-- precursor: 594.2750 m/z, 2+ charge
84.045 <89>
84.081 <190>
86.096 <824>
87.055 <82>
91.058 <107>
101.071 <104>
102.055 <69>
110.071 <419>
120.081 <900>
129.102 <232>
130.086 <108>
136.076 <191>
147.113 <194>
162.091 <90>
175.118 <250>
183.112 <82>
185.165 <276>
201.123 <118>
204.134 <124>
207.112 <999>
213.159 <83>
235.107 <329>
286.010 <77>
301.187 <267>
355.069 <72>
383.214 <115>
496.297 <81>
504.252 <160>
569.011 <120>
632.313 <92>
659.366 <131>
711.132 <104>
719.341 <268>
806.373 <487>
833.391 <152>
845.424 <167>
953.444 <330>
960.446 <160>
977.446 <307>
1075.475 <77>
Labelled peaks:
175.118 y1 +R
504.252 y4 +SNQ
632.313 y5 +Q
719.341 y6 +S
806.373 y7 +S
953.444 y8 +F
235.107 b2 +SF
207.112 a2
84.045 imm(Q-NH3)
87.055 imm(N)
101.071 imm(Q)
120.081 imm(F)
Sequence: SFFSSQSNQR, probability 0.99
PTMs: none
Calculated mass: 1186.5367 Da
Precursor error: -1.1 ppm
Matched intensity: 45%
Backbone bonds with an ion: 6 of 9
Protein: Putative cop-coated vesicle membrane protein P24 (Emp24/gp25l family) (G4VMT8)
Residues: 191-200
Observed mass: 1186.535 Da
Residues the ladder does not order: S1-F2, S7-Q9

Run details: The sample under study is from Schistosoma mansoni. Conditions of this sample: material: male head; time: adult, 45 days after mouse infection; sex: male. Peptides were produced with trypsin as the protease.